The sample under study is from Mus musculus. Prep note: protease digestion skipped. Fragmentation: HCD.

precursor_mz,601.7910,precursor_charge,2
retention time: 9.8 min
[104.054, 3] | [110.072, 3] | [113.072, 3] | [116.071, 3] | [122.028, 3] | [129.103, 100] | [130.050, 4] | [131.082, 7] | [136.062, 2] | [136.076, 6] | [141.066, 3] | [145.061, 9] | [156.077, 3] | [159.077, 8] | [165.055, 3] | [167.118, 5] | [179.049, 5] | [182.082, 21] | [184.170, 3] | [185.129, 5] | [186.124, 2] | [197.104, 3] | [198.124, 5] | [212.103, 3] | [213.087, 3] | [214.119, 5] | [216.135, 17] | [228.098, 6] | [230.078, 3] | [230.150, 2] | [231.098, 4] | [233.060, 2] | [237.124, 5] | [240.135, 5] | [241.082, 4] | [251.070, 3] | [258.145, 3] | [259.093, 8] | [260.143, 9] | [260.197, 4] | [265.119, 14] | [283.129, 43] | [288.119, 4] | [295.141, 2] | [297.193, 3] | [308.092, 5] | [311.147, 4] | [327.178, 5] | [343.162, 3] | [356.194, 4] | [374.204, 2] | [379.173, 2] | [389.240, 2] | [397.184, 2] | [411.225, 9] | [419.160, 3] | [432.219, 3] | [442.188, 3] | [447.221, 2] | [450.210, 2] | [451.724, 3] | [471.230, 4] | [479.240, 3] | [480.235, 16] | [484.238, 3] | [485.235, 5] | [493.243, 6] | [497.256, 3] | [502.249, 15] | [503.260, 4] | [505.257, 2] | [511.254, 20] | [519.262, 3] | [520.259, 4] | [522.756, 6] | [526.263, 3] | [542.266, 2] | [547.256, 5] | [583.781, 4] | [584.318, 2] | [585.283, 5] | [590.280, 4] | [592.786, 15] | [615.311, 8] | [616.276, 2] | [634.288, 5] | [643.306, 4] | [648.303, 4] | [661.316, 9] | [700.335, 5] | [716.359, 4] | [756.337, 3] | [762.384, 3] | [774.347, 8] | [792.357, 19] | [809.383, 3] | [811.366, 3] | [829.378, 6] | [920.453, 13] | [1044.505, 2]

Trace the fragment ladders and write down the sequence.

Precursor: m/z 601.7910; charge: 2+; neutral mass: 1201.567 Da.

y ladder as read from the C-terminus, with water plus a proton (19.018) as the base:
y1 182.082: +163.064 = Y
y2 283.129: +101.047 = T
y3 411.225: +128.096 = K
y4 542.266: +131.041 = M
y6 700.335: +158.069 = a gap that could be A + S, or G + T
y7 829.378: +129.043 = E
y9 1044.505: +215.127 = a gap that could be K + S
Final y -> MH+: 158.07 = a gap that could be A + S, or G + T

b fragments, read from the N-terminus, starting with one proton (1.007):
b2 159.077: +158.070 = a gap that could be A + S, or G + T
b4 374.204: +215.127 = a gap that could be K + S
b6 590.280: +216.076 = a gap that could be C + L/I, or D + T, or E + S
b7 661.316: +71.036 = A
b8 792.357: +131.041 = M
b9 920.453: +128.096 = K
(MH+ - H2O) less the final b ion: 264.11 = a gap that could be T + Y

From b 590.280, y 700.335 and the neutral mass: 87.03 = S

Reading, N- to C-terminus: [gap 158.070][gap 215.127]ESAMKTY (unresolved stretches are given as masses).

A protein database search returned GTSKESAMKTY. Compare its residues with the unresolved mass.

158.070: GT, 158.069 by calculation
215.127: SK, 215.127 by calculation
Total: 1201.565 Da calculated, 1201.567 Da from the precursor.

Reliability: 99%
What each peak is: 182.082 (y1+); 283.129 (y2+); 411.225 (y3+); 542.266 (y4+); 700.335 (y6+); 829.378 (y7+); 479.240 (y8++); 1044.505 (y9+); 522.756 (y9++); 159.077 (b2+); 374.204 (b4+); 590.280 (b6+); 661.316 (b7+); 792.357 (b8+); 920.453 (b9+); 511.254 (b10++); 265.119 (y2-H2O+); 811.366 (y7-H2O+); 141.066 (b2-H2O+); 228.098 (b3-H2O+); 356.194 (b4-H2O+); 485.235 (b5-H2O+); 643.306 (b7-H2O+); 774.347 (b8-H2O+); 451.724 (b9-H2O++); 502.249 (b10-H2O++); 131.082 (a2+); 592.786 (precursor-H2O++); 198.124 (int SK-H2O); 216.135 (int SK); 230.150 (int KT); 240.135 (int KE-H2O); 258.145 (int KE); 260.143 (int MK); 288.119 (int ESA); 419.160 (int ESAM); 104.054 (M immonium); 136.076 (Y immonium)